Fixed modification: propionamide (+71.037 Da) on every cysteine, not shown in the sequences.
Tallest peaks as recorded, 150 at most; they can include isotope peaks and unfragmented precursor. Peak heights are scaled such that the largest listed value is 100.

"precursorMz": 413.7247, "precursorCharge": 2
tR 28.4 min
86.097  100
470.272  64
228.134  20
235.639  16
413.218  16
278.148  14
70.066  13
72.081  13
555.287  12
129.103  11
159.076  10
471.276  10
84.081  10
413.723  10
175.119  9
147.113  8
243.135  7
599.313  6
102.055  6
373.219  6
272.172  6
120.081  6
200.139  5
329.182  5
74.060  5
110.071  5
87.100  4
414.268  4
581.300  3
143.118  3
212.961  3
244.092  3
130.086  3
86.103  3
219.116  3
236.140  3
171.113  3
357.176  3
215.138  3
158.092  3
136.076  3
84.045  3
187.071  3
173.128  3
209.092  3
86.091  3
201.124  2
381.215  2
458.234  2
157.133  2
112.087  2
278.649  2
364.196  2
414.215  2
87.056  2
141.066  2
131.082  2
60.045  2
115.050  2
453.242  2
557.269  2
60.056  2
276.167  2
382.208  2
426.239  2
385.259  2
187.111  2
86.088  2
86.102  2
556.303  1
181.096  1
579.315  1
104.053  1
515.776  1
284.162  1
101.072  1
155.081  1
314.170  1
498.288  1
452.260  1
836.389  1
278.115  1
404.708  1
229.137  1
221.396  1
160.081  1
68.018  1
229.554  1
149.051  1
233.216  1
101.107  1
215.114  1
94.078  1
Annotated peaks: 175.12: y1, 276.17: y2, 373.22: y3, 470.27: y4, 235.64: y4^2, 599.31: y5, 115.05: b2, 228.13: b3, 357.18: b4, 158.09: y1-NH3, 452.26: y4-H2O, 453.24: y4-NH3, 581.30: y5-H2O, 87.06: a2, 200.14: a3, 329.18: a4, 413.72: precursor^2, 143.12: int(GL-CO), 171.11: int(GL), 215.14: int(LE-CO), 243.14: int(LE), 70.07: imm(P), 74.06: imm(T), 84.05: imm(E-H2O), 86.10: imm(L/I), 102.06: imm(E), 112.09: imm(R-NH3), 229.14: b3+i, 236.14: y4^2+i, 471.28: y4+i
Call: GGLEPPTR (99%)
Modifications: none
Elemental formula: C35H59N11O12
Precursor mass error: +0.5 ppm
Intensity explained: 60%
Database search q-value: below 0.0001
Species: Bos taurus
Precursor neutral mass: 825.435 Da

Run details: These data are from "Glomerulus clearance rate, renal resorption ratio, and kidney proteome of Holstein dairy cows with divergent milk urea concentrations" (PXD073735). Taxon: Bos taurus. Experimental condition: strain: German Holstein; material: kidney cortex and medulla; medium: total mixed ration, 15% crude protein. The sample was digested using trypsin. Acquisition was done on Q Exactive HF.